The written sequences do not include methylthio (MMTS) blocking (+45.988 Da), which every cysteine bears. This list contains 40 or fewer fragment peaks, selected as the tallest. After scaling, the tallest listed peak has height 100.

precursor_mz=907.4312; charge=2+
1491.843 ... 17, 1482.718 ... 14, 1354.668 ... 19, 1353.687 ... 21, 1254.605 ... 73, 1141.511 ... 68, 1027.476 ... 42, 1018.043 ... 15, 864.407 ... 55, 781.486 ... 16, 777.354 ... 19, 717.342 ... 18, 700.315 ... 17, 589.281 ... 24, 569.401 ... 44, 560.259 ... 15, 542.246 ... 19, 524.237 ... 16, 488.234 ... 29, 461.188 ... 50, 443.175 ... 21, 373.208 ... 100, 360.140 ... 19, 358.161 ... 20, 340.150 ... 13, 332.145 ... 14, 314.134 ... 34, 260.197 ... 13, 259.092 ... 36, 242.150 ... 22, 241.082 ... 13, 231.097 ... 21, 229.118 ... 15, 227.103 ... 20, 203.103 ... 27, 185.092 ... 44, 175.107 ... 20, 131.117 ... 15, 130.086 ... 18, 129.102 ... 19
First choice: TTEEVLNYFQTDPEK
Estimated confidence: 99%
Formula: C80H120N18O30; Matched intensity: 82%; Bond coverage: 11 of 14; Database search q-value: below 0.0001; Measured neutral mass: 1812.848 Da; Stretches of unproven order: P13-K15
Fragment assignments: 373.208: y3, 488.234: y4, 589.281: y5, 717.342: y6, 864.407: y7, 1027.476: y8, 1141.511: y9, 1254.605: y10, 1353.687: y11, 1482.718: y12, 203.103: b2, 332.145: b3, 461.188: b4, 560.259: b5, 129.102: y1-H2O, 130.086: y1-NH3, 700.315: y6-NH3, 185.092: b2-H2O, 314.134: b3-H2O, 443.175: b4-H2O, 542.246: b5-H2O, 175.107: a2, 227.103: internal PE, 229.118: internal EV, 231.097: internal TE, 241.082: internal EE-H2O, 259.092: internal EE, 340.150: internal EEV-H2O, 358.161: internal EEV, 360.140: internal TEE

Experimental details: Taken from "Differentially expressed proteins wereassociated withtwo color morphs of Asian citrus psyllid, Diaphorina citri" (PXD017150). The sample was taken from Diaphorina citri. The study compares protein profiles of blue and non-blue (gray and yellow) color morphs of the Asian citrus psyllid, which differ in flight capacity and in how efficiently they transmit the Huanglongbing-associated bacterium. It also asks how infection with that bacterium changes the abundance of immunity-related proteins in each morph. The peptides come from proteins digested with trypsin. The instrument used was Q Exactive.